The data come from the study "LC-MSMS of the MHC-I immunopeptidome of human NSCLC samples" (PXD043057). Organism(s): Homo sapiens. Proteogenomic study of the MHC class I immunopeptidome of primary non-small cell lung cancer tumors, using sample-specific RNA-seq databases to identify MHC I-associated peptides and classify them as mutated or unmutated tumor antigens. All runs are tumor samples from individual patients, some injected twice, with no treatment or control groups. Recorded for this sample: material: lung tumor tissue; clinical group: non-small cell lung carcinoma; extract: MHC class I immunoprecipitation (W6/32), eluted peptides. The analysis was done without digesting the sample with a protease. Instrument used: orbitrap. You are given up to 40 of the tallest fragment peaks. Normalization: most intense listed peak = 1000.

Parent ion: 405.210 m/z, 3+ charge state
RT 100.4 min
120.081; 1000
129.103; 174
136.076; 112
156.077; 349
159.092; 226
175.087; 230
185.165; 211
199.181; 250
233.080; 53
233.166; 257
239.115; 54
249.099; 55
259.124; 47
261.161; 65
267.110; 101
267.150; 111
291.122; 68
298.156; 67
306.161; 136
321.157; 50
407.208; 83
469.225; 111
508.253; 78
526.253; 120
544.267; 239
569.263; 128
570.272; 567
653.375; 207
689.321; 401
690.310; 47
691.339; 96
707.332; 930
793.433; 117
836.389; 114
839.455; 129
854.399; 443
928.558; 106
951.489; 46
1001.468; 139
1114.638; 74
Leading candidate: VLFFHTMRY (near certain)
Modifications: none; Chemical formula: C59H84N14O12S; Monoisotopic mass: 1212.6114 Da; Backbone bonds with an ion: 5 of 8; Source protein: Transketolase (TKT, P29401); Precursor neutral mass: 1212.608 Da
Interpreted peaks:
120.081; 1000 <immonium F>
129.103; 174 <unknown>
136.076; 112 <immonium Y>
156.077; 349 <unknown>
159.092; 226 <unknown>
175.087; 230 <unknown>
185.165; 211 <a2+>
199.181; 250 <unknown>
233.080; 53 <unknown>
233.166; 257 <internal LF-CO>
239.115; 54 <internal HT>
249.099; 55 <unknown>
259.124; 47 <unknown>
261.161; 65 <internal LF>
267.110; 101 <unknown>
267.150; 111 <unknown>
291.122; 68 <unknown>
298.156; 67 <unknown>
306.161; 136 <unknown>
321.157; 50 <y2-NH3+>
407.208; 83 <unknown>
469.225; 111 <y3+>
508.253; 78 <unknown>
526.253; 120 <unknown>
544.267; 239 <unknown>
569.263; 128 <unknown>
570.272; 567 <y4+>
653.375; 207 <unknown>
689.321; 401 <y5-H2O+>
690.310; 47 <y5-NH3+>
691.339; 96 <unknown>
707.332; 930 <y5+>
793.433; 117 <unknown>
836.389; 114 <y6-H2O+>
839.455; 129 <unknown>
854.399; 443 <y6+>
928.558; 106 <unknown>
951.489; 46 <unknown>
1001.468; 139 <y7+>
1114.638; 74 <unknown>